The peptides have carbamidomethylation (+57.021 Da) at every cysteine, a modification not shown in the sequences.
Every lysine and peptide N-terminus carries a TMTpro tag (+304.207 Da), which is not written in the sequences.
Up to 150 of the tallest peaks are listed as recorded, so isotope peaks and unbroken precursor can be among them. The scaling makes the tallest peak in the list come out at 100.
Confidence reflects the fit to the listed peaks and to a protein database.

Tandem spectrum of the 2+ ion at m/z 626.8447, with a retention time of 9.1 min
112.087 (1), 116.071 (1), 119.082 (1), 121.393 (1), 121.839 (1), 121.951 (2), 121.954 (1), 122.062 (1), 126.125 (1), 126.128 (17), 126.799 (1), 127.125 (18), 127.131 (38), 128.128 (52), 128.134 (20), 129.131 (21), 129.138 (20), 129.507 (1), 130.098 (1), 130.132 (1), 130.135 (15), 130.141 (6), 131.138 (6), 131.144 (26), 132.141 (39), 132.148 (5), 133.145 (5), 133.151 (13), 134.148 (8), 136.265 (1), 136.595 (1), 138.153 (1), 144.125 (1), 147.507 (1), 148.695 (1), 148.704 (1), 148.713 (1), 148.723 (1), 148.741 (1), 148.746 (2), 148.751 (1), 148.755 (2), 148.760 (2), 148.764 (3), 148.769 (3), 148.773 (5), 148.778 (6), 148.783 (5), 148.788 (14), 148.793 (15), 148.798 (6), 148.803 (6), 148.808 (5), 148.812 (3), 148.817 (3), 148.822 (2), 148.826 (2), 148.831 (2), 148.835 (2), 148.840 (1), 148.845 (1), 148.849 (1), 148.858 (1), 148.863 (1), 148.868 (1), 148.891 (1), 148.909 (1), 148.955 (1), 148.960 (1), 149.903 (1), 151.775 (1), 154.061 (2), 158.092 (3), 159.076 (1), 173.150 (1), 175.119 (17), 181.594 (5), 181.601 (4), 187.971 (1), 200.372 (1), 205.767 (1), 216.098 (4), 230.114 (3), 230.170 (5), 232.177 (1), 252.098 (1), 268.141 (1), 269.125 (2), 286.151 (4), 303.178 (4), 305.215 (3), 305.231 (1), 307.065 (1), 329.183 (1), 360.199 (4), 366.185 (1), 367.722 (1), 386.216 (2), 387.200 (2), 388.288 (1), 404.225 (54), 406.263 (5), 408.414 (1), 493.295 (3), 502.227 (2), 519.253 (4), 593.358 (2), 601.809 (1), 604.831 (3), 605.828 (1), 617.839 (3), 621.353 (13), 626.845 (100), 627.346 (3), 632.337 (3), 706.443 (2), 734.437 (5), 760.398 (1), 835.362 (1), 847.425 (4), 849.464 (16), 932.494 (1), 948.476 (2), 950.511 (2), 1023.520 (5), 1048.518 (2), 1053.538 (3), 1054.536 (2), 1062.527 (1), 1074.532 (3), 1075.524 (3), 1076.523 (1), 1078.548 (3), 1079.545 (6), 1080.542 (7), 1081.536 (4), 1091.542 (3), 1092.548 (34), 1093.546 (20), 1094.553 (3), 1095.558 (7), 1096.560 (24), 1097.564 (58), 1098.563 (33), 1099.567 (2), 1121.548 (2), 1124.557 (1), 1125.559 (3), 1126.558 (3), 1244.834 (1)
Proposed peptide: TSQIDTQR [99%]
Modified residues: only the fixed ones
Calculated monoisotopic mass: 1251.6744 Da
Precursor error: +0.4 ppm
Share of listed intensity explained: 59%
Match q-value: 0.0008
Protein's organism: Mus musculus
Cleavage: one end was not made by the enzyme
Fragment ions:
112.087,R-17 immonium
126.125,reporter ion
126.128,reporter ion
127.125,reporter ion
127.131,reporter ion
128.128,reporter ion
128.134,reporter ion
129.131,reporter ion
129.138,reporter ion
130.132,reporter ion
130.135,reporter ion
130.141,reporter ion
131.138,reporter ion
131.144,reporter ion
132.141,reporter ion
132.148,reporter ion
133.145,reporter ion
133.151,reporter ion
134.148,reporter ion
158.092,y1-17
175.119,y1
286.151,y2-17
303.178,y2
305.215,whole tag
329.183,internal SQI
386.216,y3-18
387.200,y3-17
404.225,y3
406.263,b1
493.295,b2
502.227,y4-17
519.253,y4
593.358,a3
617.839,precursor-18^2
621.353,b3
626.845,precursor^2
627.346,precursor^2+i
632.337,y5
706.443,a4
734.437,b4
760.398,y6
847.425,y7
849.464,b5
932.494,b6-18
950.511,b6

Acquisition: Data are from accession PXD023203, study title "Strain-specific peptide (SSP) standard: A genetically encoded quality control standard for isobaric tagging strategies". The specimen is from Mus musculus. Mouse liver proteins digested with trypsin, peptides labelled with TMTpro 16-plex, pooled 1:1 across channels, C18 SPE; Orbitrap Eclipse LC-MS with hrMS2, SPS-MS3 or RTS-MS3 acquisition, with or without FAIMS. Recorded for this sample: material: liver; mixed channels: liver from 8 mouse strains (129S1/SvImJ, A/J, C57BL/6J, CAST/EiJ, NOD/ShiLtJ, NZO/HlLtJ, PWK/PhJ, WSB/EiJ). Digestion was done with trypsin. Spectra were acquired by HCD fragmentation; the instrument was Orbitrap Eclipse.